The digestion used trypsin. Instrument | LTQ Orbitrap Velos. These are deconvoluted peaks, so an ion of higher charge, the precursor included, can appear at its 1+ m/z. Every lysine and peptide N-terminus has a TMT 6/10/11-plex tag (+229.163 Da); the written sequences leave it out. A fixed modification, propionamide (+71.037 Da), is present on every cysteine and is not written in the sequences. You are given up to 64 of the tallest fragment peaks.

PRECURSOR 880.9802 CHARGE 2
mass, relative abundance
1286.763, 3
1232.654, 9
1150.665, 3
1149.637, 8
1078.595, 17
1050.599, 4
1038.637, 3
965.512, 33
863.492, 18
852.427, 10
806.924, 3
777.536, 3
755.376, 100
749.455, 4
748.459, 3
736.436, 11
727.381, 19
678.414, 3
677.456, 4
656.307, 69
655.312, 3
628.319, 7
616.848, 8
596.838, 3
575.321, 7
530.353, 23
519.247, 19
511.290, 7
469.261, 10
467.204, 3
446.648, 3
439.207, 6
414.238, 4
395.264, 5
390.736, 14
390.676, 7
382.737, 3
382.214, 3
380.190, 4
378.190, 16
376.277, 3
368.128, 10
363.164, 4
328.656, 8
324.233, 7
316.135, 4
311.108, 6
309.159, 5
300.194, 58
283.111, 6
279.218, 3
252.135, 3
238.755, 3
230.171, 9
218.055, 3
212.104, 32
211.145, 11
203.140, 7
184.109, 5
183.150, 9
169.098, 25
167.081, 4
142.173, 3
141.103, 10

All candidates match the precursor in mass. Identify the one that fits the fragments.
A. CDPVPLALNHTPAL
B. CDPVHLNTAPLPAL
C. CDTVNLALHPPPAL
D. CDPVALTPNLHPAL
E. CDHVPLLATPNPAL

Answer: E

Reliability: confident
Ion assignments: 141.103 internal PA-CO | 169.098 internal PA | 183.150 internal PL-CO | 184.109 internal PN-CO | 203.140 y2+ | 211.145 internal PL | 212.104 internal PN | 230.171 intact tag | 300.194 y3+ | 309.159 internal PNP | 324.233 internal PLL | 414.238 y4+ | 511.290 y5+ | 519.247 b2+ | 575.321 b8++ | 656.307 b3+ | 727.381 a4+ | 755.376 b4+ | 806.924 b13-NH3++ | 852.427 b5+ | 965.512 b6+ | 1050.599 a7+ | 1078.595 b7+ | 1149.637 b8+